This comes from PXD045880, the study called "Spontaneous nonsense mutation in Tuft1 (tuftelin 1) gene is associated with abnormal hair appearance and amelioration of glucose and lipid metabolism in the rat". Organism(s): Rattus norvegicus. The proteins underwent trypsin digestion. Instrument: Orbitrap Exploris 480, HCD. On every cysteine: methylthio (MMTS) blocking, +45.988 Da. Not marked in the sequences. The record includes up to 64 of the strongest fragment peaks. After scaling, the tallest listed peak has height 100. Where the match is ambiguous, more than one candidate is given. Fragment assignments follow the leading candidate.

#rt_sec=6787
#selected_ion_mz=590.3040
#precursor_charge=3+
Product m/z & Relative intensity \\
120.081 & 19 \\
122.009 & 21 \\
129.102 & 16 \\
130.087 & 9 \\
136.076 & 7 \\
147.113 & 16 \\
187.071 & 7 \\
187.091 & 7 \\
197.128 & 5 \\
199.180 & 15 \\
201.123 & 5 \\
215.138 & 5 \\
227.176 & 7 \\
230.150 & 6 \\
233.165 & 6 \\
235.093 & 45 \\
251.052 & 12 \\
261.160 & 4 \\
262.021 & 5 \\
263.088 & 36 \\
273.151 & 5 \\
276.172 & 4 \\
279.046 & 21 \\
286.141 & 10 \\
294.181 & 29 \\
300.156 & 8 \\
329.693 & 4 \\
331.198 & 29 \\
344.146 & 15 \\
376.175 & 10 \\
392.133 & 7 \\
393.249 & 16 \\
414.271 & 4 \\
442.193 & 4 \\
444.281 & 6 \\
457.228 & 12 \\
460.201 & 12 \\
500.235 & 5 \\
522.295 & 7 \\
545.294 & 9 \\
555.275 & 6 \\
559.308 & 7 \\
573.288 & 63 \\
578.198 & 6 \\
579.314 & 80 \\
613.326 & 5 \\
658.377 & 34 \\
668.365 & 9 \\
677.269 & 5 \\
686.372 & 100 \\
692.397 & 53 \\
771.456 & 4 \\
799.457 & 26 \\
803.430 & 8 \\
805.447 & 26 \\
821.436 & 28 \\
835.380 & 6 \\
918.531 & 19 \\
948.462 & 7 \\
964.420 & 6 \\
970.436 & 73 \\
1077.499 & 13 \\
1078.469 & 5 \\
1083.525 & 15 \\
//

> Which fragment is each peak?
{"y1": 147.11, "y2": 294.18, "y3": 393.25, "y3²⁺": 197.13, "y4": 522.30, "y5": 579.31, "y6": 692.40, "y7": 821.44, "y8": 970.44, "y9": 1083.53, "b2": 230.15, "b4": 460.20, "b5": 573.29, "b6": 686.37, "b7": 799.46, "b8": 948.46, "b9": 1077.50, "y1-H2O": 129.10, "y1-NH3": 130.09, "y2-H2O": 276.17, "y7-H2O": 803.43, "b4-H2O": 442.19, "b5-H2O": 555.28, "b6-H2O": 668.37, "a5": 545.29, "a6": 658.38, "a7": 771.46, "int. GE": 187.07, "int. II-CO": 199.18, "int. II": 227.18, "int. IC-CO": 235.09, "int. CE-CO": 251.05, "int. IC": 263.09, "int. CE": 279.05, "int. GEV": 286.14, "int. EIG": 300.16, "int. DDI": 344.15, "int. IIC": 376.18, "int. ICE": 392.13, "int. DDII": 457.23, "imm(F)": 120.08}

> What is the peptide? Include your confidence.
TKDDIIICEIGEVFK, 0.99